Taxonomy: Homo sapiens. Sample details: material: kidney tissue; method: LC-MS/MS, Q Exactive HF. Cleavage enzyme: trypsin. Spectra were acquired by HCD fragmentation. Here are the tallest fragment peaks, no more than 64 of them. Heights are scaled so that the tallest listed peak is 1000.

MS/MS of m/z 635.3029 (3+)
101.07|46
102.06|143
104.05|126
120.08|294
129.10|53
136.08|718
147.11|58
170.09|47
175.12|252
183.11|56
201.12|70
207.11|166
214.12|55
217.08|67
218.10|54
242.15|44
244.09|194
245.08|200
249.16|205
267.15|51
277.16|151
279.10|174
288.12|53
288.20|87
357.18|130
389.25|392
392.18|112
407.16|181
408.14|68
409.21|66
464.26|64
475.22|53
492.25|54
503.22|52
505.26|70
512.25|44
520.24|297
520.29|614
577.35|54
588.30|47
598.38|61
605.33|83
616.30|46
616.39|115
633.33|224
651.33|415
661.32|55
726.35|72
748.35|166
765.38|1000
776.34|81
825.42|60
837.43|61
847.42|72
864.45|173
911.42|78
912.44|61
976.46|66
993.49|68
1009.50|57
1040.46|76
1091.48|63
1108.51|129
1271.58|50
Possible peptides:
#1 IYDQLYDEVNMMTIR - 0.99
Elemental formula: C83H130N20O27S2 | Explained intensity: 79% | Bonds covered: 13 of 14 | Protein match: Nesprin-2 (SYNE2, Q8WXH0) | Position in protein: 5281-5295 | Observed mass: 1902.887 Da | Residues whose order the peaks leave open: I1-Y2
Marked peaks: imm(Q) 101.07; imm(E) 102.06; imm(M) 104.05; imm(Y) 136.08; y1 175.12; internal-VN 214.12; internal-DE-28 217.08; internal-QL 242.15; internal-DQ 244.09; internal-DE 245.08; a2 249.16; b2 277.16; internal-YD 279.10; y2 288.20; internal-DQL 357.18; y3 389.25; b3 392.18; internal-YDQ 407.16; internal-YDE 408.14; a4 492.25; b4-17 503.22; b4 520.24; y4 520.29; a5 605.33; b5-17 616.30; b5 633.33; y5 651.33; y6-17 748.35; y6 765.38; y7-17 847.42; y7 864.45; b7 911.42; y8-17 976.46; y8 993.49; b8 1040.46; y9-17 1091.48; y9 1108.51; y10 1271.58
Further peaks fit a co-eluting peptide: FFGPGEFDPSVDVYAMK/3 at m/z 635.96, with y1 147.11; y4 512.25; y6 726.35; y7 825.42; y9 1009.50